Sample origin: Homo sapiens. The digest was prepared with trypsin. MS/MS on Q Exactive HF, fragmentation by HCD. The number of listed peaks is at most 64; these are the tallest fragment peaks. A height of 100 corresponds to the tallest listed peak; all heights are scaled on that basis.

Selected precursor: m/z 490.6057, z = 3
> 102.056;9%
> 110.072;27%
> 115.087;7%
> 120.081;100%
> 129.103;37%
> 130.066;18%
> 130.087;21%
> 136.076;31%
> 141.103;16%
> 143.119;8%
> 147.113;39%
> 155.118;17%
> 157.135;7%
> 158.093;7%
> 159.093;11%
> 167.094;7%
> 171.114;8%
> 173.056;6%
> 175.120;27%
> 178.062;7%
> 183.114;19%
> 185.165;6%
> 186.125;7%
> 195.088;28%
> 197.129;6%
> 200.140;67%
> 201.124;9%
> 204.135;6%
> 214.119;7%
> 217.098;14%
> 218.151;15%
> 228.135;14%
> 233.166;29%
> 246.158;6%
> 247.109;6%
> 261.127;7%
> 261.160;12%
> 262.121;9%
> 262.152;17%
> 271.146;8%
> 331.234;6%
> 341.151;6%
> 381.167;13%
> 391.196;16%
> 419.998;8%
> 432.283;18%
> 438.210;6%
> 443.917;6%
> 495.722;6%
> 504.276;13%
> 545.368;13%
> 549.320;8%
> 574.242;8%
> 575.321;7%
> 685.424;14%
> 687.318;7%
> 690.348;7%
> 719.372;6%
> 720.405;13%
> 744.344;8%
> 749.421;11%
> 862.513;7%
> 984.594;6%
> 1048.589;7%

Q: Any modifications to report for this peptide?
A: Yes. Modification entry: oxidation on M8.

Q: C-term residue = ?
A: Residue: lysine (K).

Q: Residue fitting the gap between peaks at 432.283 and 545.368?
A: That is a gap of 113.085, so it matches leucine or isoleucine (L/I) (residue mass 113.084).

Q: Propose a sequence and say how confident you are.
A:
1. NLGHWLGM(ox)ITLAK	near certain, 99%

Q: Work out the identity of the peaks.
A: H immonium at 110.072 | y1-H2O at 129.103 | y1-NH3 at 130.087 | y1 at 147.113 | W immonium at 159.093 | a2 at 200.140 | y2-NH3 at 201.124 | y2 at 218.151 | b2 at 228.135 | y3 at 331.234 | internal GHW at 381.167 | y4 at 432.283 | y5 at 545.368 | y7-CH4SO at 685.424 | y7 at 749.421 | y8 at 862.513 | y9-CH4SO at 984.594 | y9 at 1048.589